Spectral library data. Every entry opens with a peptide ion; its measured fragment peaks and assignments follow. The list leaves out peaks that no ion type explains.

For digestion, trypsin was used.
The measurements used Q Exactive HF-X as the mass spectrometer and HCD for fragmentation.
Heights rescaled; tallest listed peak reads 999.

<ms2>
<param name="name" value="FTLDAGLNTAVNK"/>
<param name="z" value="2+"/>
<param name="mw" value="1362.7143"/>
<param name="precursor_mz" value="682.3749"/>
<ms2>
<p peak_mz="120.083" h="995" annotation="imm F"/>
<p peak_mz="129.104" h="375" annotation="y1-H2O"/>
<p peak_mz="147.115" h="263" annotation="y1"/>
<p peak_mz="221.132" h="999" annotation="a2"/>
<p peak_mz="231.117" h="650" annotation="b2-H2O"/>
<p peak_mz="249.127" h="812" annotation="b2"/>
<p peak_mz="261.159" h="431" annotation="y2"/>
<p peak_mz="330.169" h="209" annotation="internal TLD"/>
<p peak_mz="344.201" h="257" annotation="b3-H2O"/>
<p peak_mz="360.230" h="206" annotation="y3"/>
<p peak_mz="431.271" h="160" annotation="y4"/>
<p peak_mz="477.240" h="203" annotation="b4"/>
<p peak_mz="532.314" h="172" annotation="y5"/>
<p peak_mz="646.361" h="324" annotation="y6"/>
<p peak_mz="759.452" h="216" annotation="y7"/>
<p peak_mz="816.469" h="743" annotation="y8"/>
<p peak_mz="887.505" h="620" annotation="y9"/>
<p peak_mz="1002.535" h="808" annotation="y10"/>
<p peak_mz="1115.622" h="493" annotation="y11"/>
</ms2>
</ms2>
How sure: near certain

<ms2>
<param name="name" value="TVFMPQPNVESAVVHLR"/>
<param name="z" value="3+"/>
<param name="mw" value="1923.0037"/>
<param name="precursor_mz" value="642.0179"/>
<ms2>
<p peak_mz="101.073" h="102" annotation="imm Q"/>
<p peak_mz="120.083" h="646" annotation="imm F"/>
<p peak_mz="173.131" h="999" annotation="a2"/>
<p peak_mz="175.121" h="126" annotation="y1"/>
<p peak_mz="198.127" h="141" annotation="internal PQ-CO"/>
<p peak_mz="201.126" h="651" annotation="b2"/>
<p peak_mz="212.106" h="118" annotation="internal PN"/>
<p peak_mz="219.152" h="477" annotation="internal VF-CO"/>
<p peak_mz="226.122" h="692" annotation="internal PQ"/>
<p peak_mz="247.148" h="141" annotation="internal VF"/>
<p peak_mz="251.125" h="163" annotation="internal FM-CO"/>
<p peak_mz="279.121" h="63" annotation="internal FM"/>
<p peak_mz="288.207" h="46" annotation="y2"/>
<p peak_mz="311.176" h="66" annotation="internal PNV"/>
<p peak_mz="348.197" h="443" annotation="b3"/>
<p peak_mz="425.268" h="97" annotation="y3"/>
<p peak_mz="440.219" h="52" annotation="internal PNVE"/>
<p peak_mz="479.234" h="51" annotation="b4"/>
<p peak_mz="524.343" h="99" annotation="y4"/>
<p peak_mz="536.290" h="48" annotation="internal PQPNV"/>
<p peak_mz="610.850" h="491" annotation="y11(2+)"/>
<p peak_mz="665.877" h="68" annotation="y12-H2O(2+)"/>
<p peak_mz="666.369" h="90" annotation="y12-NH3(2+)"/>
<p peak_mz="694.448" h="55" annotation="y6"/>
<p peak_mz="714.896" h="46" annotation="y13-NH3(2+)"/>
<p peak_mz="723.407" h="302" annotation="y13(2+)"/>
<p peak_mz="781.479" h="145" annotation="y7"/>
<p peak_mz="788.929" h="89" annotation="y14(2+)"/>
<p peak_mz="910.526" h="172" annotation="y8"/>
<p peak_mz="1009.595" h="77" annotation="y9"/>
<p peak_mz="1123.634" h="43" annotation="y10"/>
<p peak_mz="1220.691" h="673" annotation="y11"/>
</ms2>
</ms2>
How sure: near certain

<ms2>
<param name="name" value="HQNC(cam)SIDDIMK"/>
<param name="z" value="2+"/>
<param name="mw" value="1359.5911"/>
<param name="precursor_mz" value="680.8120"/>
<ms2>
<p peak_mz="104.055" h="188" annotation="imm M"/>
<p peak_mz="110.073" h="999" annotation="imm H"/>
<p peak_mz="129.104" h="489" annotation="y1-H2O"/>
<p peak_mz="130.088" h="278" annotation="y1-NH3"/>
<p peak_mz="147.115" h="594" annotation="y1"/>
<p peak_mz="201.126" h="53" annotation="internal SI"/>
<p peak_mz="229.121" h="39" annotation="internal ID"/>
<p peak_mz="248.118" h="86" annotation="b2-H2O"/>
<p peak_mz="249.102" h="254" annotation="b2-NH3"/>
<p peak_mz="260.146" h="66" annotation="y2-H2O"/>
<p peak_mz="266.128" h="530" annotation="b2"/>
<p peak_mz="278.157" h="589" annotation="y2"/>
<p peak_mz="344.150" h="61" annotation="internal IDD"/>
<p peak_mz="361.663" h="51" annotation="b6-H2O(2+)"/>
<p peak_mz="362.162" h="96" annotation="b3-H2O"/>
<p peak_mz="370.666" h="42" annotation="b6(2+)"/>
<p peak_mz="380.172" h="62" annotation="b3"/>
<p peak_mz="391.244" h="192" annotation="y3"/>
<p peak_mz="485.695" h="36" annotation="b8(2+)"/>
<p peak_mz="506.271" h="201" annotation="y4"/>
<p peak_mz="540.206" h="54" annotation="b4"/>
<p peak_mz="603.277" h="109" annotation="y10-H2O(2+)"/>
<p peak_mz="612.282" h="57" annotation="y10(2+)"/>
<p peak_mz="621.301" h="134" annotation="y5"/>
<p peak_mz="627.239" h="87" annotation="b5"/>
<p peak_mz="671.800" h="80" annotation="parent-H2O(2+)"/>
<p peak_mz="672.301" h="110" annotation="parent-NH3(2+)"/>
<p peak_mz="722.309" h="44" annotation="b6-H2O"/>
<p peak_mz="734.381" h="48" annotation="y6"/>
<p peak_mz="740.326" h="82" annotation="b6"/>
<p peak_mz="821.422" h="100" annotation="y7"/>
<p peak_mz="855.353" h="150" annotation="b7"/>
<p peak_mz="952.366" h="38" annotation="b8-H2O"/>
<p peak_mz="953.360" h="44" annotation="b8-NH3"/>
<p peak_mz="970.379" h="596" annotation="b8"/>
<p peak_mz="981.452" h="92" annotation="y8"/>
<p peak_mz="1055.474" h="63" annotation="a9"/>
<p peak_mz="1065.447" h="38" annotation="b9-H2O"/>
<p peak_mz="1066.436" h="53" annotation="b9-NH3"/>
<p peak_mz="1078.470" h="52" annotation="y9-NH3"/>
<p peak_mz="1083.468" h="316" annotation="b9"/>
<p peak_mz="1095.496" h="415" annotation="y9"/>
<p peak_mz="1205.542" h="41" annotation="y10-H2O"/>
<p peak_mz="1206.534" h="133" annotation="y10-NH3"/>
<p peak_mz="1214.512" h="141" annotation="b10"/>
<p peak_mz="1223.554" h="144" annotation="y10"/>
</ms2>
</ms2>
How sure: near certain